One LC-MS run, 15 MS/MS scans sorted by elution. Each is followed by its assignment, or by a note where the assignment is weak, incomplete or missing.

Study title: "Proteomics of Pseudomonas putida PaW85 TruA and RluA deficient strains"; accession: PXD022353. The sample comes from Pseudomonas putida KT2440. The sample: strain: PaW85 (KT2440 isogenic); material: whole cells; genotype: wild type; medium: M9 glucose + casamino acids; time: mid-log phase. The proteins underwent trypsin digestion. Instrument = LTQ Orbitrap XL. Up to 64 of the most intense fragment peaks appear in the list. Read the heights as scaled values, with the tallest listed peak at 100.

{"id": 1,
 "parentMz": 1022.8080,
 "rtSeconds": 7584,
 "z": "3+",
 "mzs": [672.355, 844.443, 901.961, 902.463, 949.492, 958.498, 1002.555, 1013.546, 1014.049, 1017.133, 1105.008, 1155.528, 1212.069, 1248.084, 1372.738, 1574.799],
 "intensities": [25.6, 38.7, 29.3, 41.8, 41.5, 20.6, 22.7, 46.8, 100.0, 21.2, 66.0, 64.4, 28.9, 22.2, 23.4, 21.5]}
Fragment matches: 1574.799 y14, 1105.008 y21^2+, 1155.528 y22^2+ +T, 1212.069 y23^2+ +L, 1017.133 p-NH3^3+
Match: QSEDLALTGN[Deamidated]SNSSSNSYGDEPKAPVLER
Confidence: less likely
Alternative assignments: QSEDLALTGNSN[Deamidated]SSSNSYGDEPKAPVLER, less likely; QSEDLALTGNSNSSSN[Deamidated]SYGDEPKAPVLER, less likely
Too few site-determining ions to place the modification firmly.

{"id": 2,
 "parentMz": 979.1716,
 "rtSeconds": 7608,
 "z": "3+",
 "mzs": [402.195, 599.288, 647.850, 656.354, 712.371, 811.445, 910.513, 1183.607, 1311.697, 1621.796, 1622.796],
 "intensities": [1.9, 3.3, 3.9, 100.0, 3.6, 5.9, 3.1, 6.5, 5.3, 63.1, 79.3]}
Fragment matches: 599.288 y5, 712.371 y6 +L, 811.445 y7 +V, 910.513 y8 +V, 1183.607 y11 +GTD, 1311.697 y12 +K, 656.354 y12^2+, 647.850 y12-NH3^2+, 402.195 KGTD internal
Match: EELADVVGQQN[Deamidated]VSPRKGTDVVLYGFGR selected as M+1
Confidence: less likely
Alternative assignments: EELADVVGQQNVSPRKGTDVVLYGFGR selected as M+2, less likely; EELADVVGQ[Deamidated]QNVSPRKGTDVVLYGFGR selected as M+1, less likely; EELADVVGQQ[Deamidated]NVSPRKGTDVVLYGFGR selected as M+1, less likely
Deamidation and a 13C precursor both add about 1 Da.

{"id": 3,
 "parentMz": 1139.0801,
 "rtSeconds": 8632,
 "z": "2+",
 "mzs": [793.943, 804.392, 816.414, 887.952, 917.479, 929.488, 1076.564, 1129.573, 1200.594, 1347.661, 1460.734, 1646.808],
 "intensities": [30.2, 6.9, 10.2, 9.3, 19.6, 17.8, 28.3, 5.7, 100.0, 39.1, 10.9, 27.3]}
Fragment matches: 804.392 y7, 917.479 y8 +L, 1200.594 y11 +PAD, 1347.661 y12 +F, 1460.734 y13 +L, 1646.808 y15 +GE, 887.952 y16^2+ +K, 816.414 b8, 929.488 b9 +L, 1076.564 b10 +F, 1129.573 p-H2O^2+
Match: VSLSDKGELFPADLSTGQQQR selected as M+1
Confidence: highly likely
PTMs: none
Elemental formula: C97H158N28O35
Monoisotopic mass: 2275.1444 Da
Bond coverage: 7 of 20
Protein: Cell division ATP-binding protein FtsE (ftsE, Q88CS0)

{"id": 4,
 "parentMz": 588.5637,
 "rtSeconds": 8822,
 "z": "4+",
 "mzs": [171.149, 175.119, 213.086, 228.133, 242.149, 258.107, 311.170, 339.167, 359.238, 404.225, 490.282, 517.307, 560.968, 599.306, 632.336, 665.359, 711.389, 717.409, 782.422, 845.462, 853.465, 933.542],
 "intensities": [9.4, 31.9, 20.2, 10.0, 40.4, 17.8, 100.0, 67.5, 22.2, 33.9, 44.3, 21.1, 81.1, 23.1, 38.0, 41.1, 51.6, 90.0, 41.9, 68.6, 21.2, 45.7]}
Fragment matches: 175.119 y1 +R, 404.225 y4 +TGA, 517.307 y5 +I, 711.389 y7 +GH, 782.422 y8 +A, 853.465 y9 +A, 560.968 y16^3+, 599.306 y17^3+ +D, 632.336 y18^3+ +V, 665.359 y19^3+ +V, 258.107 b3 +EGA, 339.167 b4-H2O, 213.086 DP internal, 228.133 GAV internal
Match: EGAVVVDIRDPQAFAAGHITGAR selected as M+1
Confidence: almost certain
PTMs: none
Elemental formula: C102H164N32O32
Monoisotopic mass: 2349.2189 Da
Bond coverage: 11 of 22
Protein: Thiosulfate sulfurtransferase GlpE (glpE, Q88QT9)

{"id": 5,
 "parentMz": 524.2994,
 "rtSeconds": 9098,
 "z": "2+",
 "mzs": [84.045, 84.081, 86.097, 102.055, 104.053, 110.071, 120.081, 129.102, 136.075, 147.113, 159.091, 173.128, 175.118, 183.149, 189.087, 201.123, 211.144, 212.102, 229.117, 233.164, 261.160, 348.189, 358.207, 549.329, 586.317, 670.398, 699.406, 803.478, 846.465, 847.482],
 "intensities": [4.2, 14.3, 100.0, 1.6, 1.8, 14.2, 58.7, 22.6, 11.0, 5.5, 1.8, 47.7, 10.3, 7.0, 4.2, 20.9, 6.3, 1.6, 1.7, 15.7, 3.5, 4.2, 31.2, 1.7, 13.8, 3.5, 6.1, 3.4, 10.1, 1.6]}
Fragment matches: 147.113 y1 +K, 261.160 y2 +N, 358.207 y3 +P, 586.317 y5 +ID, 699.406 y6 +I, 846.465 y7 +F, 201.123 b2 +SL, 348.189 b3 +F, 129.102 y1-H2O, 173.128 a2, 212.102 PN internal, 229.117 ID internal, 84.081 imm K-NH3, 86.097 imm L/I, 120.081 imm F
Match: SLFIIDPNK selected as M+1
Confidence: almost certain
PTMs: none
Elemental formula: C49H79N11O14
Monoisotopic mass: 1045.5808 Da
Bond coverage: 6 of 8
Protein: Peroxidase (PP_0235, Q88R98)

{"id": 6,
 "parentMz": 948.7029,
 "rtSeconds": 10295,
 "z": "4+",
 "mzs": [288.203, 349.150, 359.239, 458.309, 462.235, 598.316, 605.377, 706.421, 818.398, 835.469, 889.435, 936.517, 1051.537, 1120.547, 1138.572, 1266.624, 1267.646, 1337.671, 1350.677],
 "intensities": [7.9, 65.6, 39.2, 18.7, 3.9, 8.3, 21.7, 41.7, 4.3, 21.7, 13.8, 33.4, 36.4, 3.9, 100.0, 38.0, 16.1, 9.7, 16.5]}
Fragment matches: 288.203 y2 +LR, 359.239 y3 +A, 458.309 y4 +V, 605.377 y5 +F, 706.421 y6 +T, 835.469 y7 +E, 936.517 y8 +T, 1051.537 y9 +D, 1138.572 y10 +S, 1266.624 y11 +Q, 1337.671 y12 +A, 349.150 b3 +GQY, 462.235 b4 +I, 1350.677 b13
Match: GQYIAGYSEGKPVPGYLEEDNANAQSDTETFVALR selected as M+2
Confidence: more likely than not
Alternative assignments: GQYIAGYSDGKPVPGYLEEDNSNAQSDTETFVALR, less likely; GQYIAGYSDGKPVPGYLEEENANAQSDTETFVALR selected as M+2, less likely
Another sequence also explains some of the peaks.

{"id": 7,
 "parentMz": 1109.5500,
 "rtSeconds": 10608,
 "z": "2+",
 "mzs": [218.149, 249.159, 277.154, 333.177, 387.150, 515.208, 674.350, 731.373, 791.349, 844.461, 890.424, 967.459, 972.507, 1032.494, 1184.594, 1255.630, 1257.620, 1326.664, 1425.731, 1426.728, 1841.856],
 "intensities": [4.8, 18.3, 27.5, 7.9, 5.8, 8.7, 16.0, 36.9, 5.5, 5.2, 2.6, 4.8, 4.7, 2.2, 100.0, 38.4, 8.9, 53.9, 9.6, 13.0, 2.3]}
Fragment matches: 218.149 y2 +AK, 333.177 y3 +D, 674.350 y6 +PML, 731.373 y7 +G, 844.461 y8 +L, 972.507 y9 +Q, 1184.594 y11 +PD, 1255.630 y12 +A, 1326.664 y13 +A, 1425.731 y14 +V, 277.154 b2 +LY, 791.349 b7, 890.424 b8 +V, 1032.494 b10 +AA, 249.159 a2, 387.150 VGDD internal, 1426.728 y14 iso1
Match: LYVGDDQVAAPDQLGPMLDAK selected as M+2
Confidence: almost certain
PTMs: none
Elemental formula: C97H154N24O33S
Monoisotopic mass: 2215.0831 Da
Bond coverage: 11 of 20
Protein: Biopolymer transport protein ExbD (exbD, Q88C76)

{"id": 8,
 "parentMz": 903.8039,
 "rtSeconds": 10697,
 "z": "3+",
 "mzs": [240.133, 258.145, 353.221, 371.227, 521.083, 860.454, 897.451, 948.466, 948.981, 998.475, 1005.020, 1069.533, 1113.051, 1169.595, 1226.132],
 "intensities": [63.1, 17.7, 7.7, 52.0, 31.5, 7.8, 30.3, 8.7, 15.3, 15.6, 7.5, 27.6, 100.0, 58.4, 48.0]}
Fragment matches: 948.466 y17^2+, 1005.020 y18^2+ +I, 1069.533 y19^2+ +E, 1113.051 y20^2+ +S, 1169.595 y21^2+ +L, 1226.132 y22^2+ +L, 860.454 y23^3+ +K, 258.145 b2 +EK, 371.227 b3 +L, 240.133 b2-H2O, 353.221 b3-H2O
Match: EKLLSEITTAYTEKEDQAGLEALR selected as M+1
Confidence: highly likely
PTMs: none
Elemental formula: C117H194N30O43
Monoisotopic mass: 2707.3916 Da
Bond coverage: 7 of 23
Protein: Protein translocase subunit SecA (secA, Q88N69)

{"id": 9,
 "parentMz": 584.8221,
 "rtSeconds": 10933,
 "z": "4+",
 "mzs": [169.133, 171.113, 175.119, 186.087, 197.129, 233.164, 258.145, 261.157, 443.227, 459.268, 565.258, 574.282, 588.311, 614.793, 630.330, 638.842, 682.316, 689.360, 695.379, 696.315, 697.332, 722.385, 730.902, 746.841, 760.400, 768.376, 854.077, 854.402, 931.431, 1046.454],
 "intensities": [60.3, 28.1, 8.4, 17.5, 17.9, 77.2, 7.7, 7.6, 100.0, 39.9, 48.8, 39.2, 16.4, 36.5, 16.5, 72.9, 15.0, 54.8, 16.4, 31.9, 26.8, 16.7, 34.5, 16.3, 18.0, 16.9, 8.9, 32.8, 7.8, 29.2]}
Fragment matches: 175.119 y1 +R, 459.268 y4 +LNG, 588.311 y5 +E, 689.360 y6 +T, 760.400 y7 +A, 638.842 b12^2+, 695.379 b13^2+ +I, 730.902 b14^2+ +A, 630.330 b12-NH3^2+, 722.385 b14-NH3^2+
Match: QSAINRHDLIAGIALATELNGR selected as M+3
Confidence: highly likely
PTMs: none
Elemental formula: C99H169N33O32
Monoisotopic mass: 2332.2611 Da
Bond coverage: 8 of 21
Protein: Glycosyl transferase, group 2 family protein (PP_1792, Q88LY4)

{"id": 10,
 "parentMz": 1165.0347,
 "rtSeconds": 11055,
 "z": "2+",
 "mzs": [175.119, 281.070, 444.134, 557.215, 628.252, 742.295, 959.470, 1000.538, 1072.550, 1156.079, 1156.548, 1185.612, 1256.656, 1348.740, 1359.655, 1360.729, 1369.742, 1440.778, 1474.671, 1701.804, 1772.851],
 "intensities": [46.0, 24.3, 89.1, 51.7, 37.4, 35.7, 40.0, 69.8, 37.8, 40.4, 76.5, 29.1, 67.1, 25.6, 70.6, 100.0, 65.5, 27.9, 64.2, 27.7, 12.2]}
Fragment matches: 175.119 y1 +R, 1359.655 y12, 1474.671 y13 +D, 1701.804 y15 +NI, 1772.851 y16 +A, 281.070 b2 +C[Pyro-carbamidomethyl]H, 444.134 b3 +Y, 557.215 b4 +L, 628.252 b5 +A, 742.295 b6 +N
Match: C[Pyro-carbamidomethyl]HYLANIDGSEFHELSANLR
Confidence: about even

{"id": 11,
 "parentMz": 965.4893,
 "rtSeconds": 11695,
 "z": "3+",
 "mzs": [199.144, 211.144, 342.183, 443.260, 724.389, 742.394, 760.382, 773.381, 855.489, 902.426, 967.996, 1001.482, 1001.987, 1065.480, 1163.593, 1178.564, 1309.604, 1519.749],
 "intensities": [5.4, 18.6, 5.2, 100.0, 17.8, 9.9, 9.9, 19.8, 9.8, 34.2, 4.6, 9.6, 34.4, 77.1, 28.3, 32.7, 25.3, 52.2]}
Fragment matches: 443.260 y4, 773.381 y7 +NSE, 902.426 y8 +E, 1065.480 y9 +Y, 1178.564 y10 +I, 199.144 b2 +VV, 742.394 b7, 855.489 b8 +I, 724.389 b7-H2O, 211.144 PL internal
Match: VVIDESVIEGTSQPLM[Oxidation]IYENSEPQAK selected as M+2
Confidence: highly likely
PTMs: oxidation on M16
Elemental formula: C125H202N30O46S
Monoisotopic mass: 2891.4110 Da
Bond coverage: 8 of 25
Protein: ATP-dependent Clp protease ATP-binding subunit ClpX (clpX, Q88KI9)

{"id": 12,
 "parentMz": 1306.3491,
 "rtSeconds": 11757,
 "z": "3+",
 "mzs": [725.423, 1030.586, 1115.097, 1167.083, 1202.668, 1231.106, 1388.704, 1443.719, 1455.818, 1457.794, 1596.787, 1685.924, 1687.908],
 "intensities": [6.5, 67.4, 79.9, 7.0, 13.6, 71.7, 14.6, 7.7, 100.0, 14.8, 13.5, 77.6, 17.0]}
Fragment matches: 1030.586 y9, 1202.668 y11 +AT, 1455.818 y14 +PGV, 725.423 b7, 1167.083 b22^2+, 1231.106 b23^2+ +Q, 1443.719 b28^2+, 1115.097 y21-H2O^2+, 1388.704 y27-H2O^2+
Match: VVILGQDPYHGPGQAHGLC[Carbamidomethyl]FSVQPGVATPPSLVNIYK selected as M+1
Confidence: about even

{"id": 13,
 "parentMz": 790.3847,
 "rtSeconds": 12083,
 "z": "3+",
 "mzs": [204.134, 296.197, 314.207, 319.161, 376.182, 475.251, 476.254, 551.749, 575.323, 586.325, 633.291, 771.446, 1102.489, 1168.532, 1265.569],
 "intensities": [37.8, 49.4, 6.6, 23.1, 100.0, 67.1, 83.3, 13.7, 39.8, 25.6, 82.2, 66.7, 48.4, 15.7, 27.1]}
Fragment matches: 204.134 y2 +GK, 1168.532 y10, 1265.569 y11 +P, 633.291 y11^2+
Match: GVINVGLEGTYPPFSFQDENGK selected as M+1
Confidence: about even

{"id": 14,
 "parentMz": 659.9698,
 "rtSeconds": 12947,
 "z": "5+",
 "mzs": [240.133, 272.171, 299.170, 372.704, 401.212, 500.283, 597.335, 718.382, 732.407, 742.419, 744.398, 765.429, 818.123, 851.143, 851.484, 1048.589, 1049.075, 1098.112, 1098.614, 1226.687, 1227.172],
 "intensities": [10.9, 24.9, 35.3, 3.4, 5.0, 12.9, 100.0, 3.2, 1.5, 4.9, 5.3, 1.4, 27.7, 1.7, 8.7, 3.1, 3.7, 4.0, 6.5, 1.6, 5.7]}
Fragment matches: 272.171 y2 +PR, 401.212 y3 +E, 500.283 y4 +V, 597.335 y5 +P, 299.170 y5^2+, 744.398 y6 +F, 372.704 y6^2+, 1226.687 b24^2+, 818.123 b24^3+, 851.143 b25^3+ +V, 240.133 b3-H2O, 851.484 b25^3+ iso1
Match: GTVVELDHLAAAIKDKHLIGAAIDVFPVEPR selected as M+1
Confidence: about even

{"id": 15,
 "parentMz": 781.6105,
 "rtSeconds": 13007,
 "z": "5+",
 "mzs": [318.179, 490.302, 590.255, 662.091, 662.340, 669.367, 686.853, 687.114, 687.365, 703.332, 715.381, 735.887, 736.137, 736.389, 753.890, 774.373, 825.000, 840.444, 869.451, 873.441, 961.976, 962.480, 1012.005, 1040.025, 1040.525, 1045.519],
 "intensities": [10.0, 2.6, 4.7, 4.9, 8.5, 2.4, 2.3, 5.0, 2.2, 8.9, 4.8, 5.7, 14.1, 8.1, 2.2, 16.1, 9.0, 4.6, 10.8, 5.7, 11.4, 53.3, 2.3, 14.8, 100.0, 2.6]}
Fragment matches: 590.255 y5, 703.332 y6 +L, 774.373 y7 +A, 873.441 y8 +V, 1045.519 y10 +TA
Match: ILGKPENREDALAMLADLSGREHQVLTAVALDDGQR selected as M+2
Confidence: about even